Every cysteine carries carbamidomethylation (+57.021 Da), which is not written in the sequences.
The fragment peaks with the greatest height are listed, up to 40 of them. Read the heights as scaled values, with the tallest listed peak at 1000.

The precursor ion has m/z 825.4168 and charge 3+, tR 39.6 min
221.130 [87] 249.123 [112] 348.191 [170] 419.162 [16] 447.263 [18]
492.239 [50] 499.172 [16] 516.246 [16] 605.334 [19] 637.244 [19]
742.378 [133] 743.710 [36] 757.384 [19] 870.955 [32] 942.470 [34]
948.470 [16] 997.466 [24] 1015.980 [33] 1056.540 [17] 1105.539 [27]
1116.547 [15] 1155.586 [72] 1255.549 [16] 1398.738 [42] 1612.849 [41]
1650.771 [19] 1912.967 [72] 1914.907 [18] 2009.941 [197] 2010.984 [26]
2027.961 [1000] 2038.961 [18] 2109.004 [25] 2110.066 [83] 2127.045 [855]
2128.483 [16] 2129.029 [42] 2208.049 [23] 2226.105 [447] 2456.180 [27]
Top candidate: TFVVNGDQTNLEVNSIHLTESR via the M+1 peak
Probability correct: 60%
Other candidates: TFVVN[+0.9840]GDQTNLEVNSIHLTESR [25%]
Either deamidation, or the instrument picked a heavier isotope.
Species: Flavobacterium johnsoniae | Neutral mass: 2473.229 Da (M+1 peak)
Interpreted peaks, assuming the first:
221.130 [87](a2) 249.123 [112](b2) 348.191 [170](b3) 419.162 [16](?) 447.263 [18](b4)
492.239 [50](y4) 499.172 [16](?) 516.246 [16](?) 605.334 [19](y5) 637.244 [19](?)
742.378 [133](y6) 743.710 [36](?) 757.384 [19](?) 870.955 [32](y15 2+) 942.470 [34](?)
948.470 [16](y17-NH3 2+) 997.466 [24](?) 1015.980 [33](?) 1056.540 [17](y9) 1105.539 [27](?)
1116.547 [15](?) 1155.586 [72](?) 1255.549 [16](?) 1398.738 [42](?) 1612.849 [41](y14)
1650.771 [19](?) 1912.967 [72](y17) 1914.907 [18](?) 2009.941 [197](y18-NH3) 2010.984 [26](?)
2027.961 [1000](?) 2038.961 [18](?) 2109.004 [25](y19-NH3) 2110.066 [83](?) 2127.045 [855](?)
2128.483 [16](?) 2129.029 [42](?) 2208.049 [23](y20-NH3) 2226.105 [447](?) 2456.180 [27](?)

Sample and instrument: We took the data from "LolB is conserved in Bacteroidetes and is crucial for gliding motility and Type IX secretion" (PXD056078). Sample species: Flavobacterium johnsoniae. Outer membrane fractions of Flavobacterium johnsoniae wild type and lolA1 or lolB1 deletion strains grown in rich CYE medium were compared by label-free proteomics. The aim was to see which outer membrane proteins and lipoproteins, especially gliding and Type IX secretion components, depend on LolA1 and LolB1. The peptides come from proteins digested with trypsin. The spectra were recorded on timsTOF Pro.